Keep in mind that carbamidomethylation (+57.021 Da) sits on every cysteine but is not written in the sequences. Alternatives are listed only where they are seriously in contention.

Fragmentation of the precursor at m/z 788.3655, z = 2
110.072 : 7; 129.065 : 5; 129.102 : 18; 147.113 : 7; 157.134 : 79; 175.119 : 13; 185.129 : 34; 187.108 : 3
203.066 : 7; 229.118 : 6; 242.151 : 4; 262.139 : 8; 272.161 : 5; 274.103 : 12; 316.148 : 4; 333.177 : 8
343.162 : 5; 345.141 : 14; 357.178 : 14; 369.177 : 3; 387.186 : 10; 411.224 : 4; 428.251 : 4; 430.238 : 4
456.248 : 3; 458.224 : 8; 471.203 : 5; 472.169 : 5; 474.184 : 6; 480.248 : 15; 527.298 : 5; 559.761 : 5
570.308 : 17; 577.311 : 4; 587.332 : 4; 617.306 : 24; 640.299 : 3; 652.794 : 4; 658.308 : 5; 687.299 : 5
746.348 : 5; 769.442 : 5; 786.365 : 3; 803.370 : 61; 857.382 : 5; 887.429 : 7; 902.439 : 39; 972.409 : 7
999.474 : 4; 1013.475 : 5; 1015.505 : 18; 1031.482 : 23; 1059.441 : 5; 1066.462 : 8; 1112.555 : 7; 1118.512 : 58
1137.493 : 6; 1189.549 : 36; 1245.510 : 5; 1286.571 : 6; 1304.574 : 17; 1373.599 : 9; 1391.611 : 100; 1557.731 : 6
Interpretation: AISDASEVGEHFADK
Probability correct: 99%
Error: -3.1 ppm
Intensity explained: 75%
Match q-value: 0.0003
Taxon: Enterobacter cloacae
Observed mass: 1574.716 Da
Stretches of unproven order: A1-I2
Annotation: y_13 (1391.611) | a_2 (157.134) | y_7 (803.370) | y_10 (1118.512) | y_8 (902.439) | y_11 (1189.549) | b_2 (185.129) | y_5 (617.306) | y_9 (1031.482) | y_1-H2O (129.102) | y_12 (1304.574) | y_4 (480.248) | int(SDA) (274.103) | b_4 (387.186) | y_13-H2O (1373.599) | y_3 (333.177) | y_2 (262.139) | b_5 (458.224) | y_1 (147.113) | int(SD) (203.066) | immonium H (110.072) | int(EV) (229.118) | y_12-H2O (1286.571) | y_10++ (559.761) | y_13-H2O++ (687.299) | y_6 (746.348) | b_3 (272.161) | int(GEHF) (471.203) | y_9-H2O (1013.475) | y_12++ (652.794) | y_3-NH3 (316.148) | b_4-H2O (369.177)

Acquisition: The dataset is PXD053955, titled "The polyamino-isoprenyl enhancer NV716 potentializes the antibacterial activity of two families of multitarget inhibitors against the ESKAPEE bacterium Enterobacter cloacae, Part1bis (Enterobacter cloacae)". The sample was obtained from Enterobacter cloacae. Experimental condition: strain: ATCC 23355; material: cell lysate; extract: streptavidin enrichment of click-labelled proteins. Enzyme: trypsin. Spectrometer: Q Exactive Plus. The peak lists were processed by MaxQuant, which moves fragments of known charge to their 1+ m/z.